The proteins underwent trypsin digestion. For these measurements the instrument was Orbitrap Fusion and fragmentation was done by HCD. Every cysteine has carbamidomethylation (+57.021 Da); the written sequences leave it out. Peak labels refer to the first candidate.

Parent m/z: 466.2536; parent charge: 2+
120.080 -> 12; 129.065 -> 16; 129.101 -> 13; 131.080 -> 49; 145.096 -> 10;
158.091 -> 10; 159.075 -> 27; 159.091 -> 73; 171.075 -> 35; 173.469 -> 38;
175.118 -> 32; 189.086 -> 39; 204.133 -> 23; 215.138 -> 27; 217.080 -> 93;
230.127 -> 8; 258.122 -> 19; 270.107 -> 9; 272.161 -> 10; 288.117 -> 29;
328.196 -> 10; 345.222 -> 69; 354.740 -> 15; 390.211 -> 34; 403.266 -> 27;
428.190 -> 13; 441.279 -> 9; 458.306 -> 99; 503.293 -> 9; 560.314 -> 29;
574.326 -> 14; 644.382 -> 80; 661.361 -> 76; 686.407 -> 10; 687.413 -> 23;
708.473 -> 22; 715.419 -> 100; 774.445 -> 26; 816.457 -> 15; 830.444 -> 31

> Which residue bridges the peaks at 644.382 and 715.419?
The gap amounts to 71.037; the matching residue is alanine (A) at residue mass 71.037.

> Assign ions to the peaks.
175.118 → y1
345.222 → y3
458.306 → y4
644.382 → y5
715.419 → y6
830.444 → y7
217.080 → b2
288.117 → b3
158.091 → y1-NH3
328.196 → y3-NH3
441.279 → y4-NH3
270.107 → b3-H2O
189.086 → a2
230.127 → int. AW-CO
258.122 → int. AW
159.091 → imm(W)

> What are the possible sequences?
TDAWIGLR
Reliability: 99%

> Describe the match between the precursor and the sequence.
A theoretical m/z of 466.2534 puts the error at +0.4 ppm.

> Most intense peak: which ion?
The annotation at m/z 715.419 is y6, which stands for the last 6 residues (AWIGLR), charge 1+.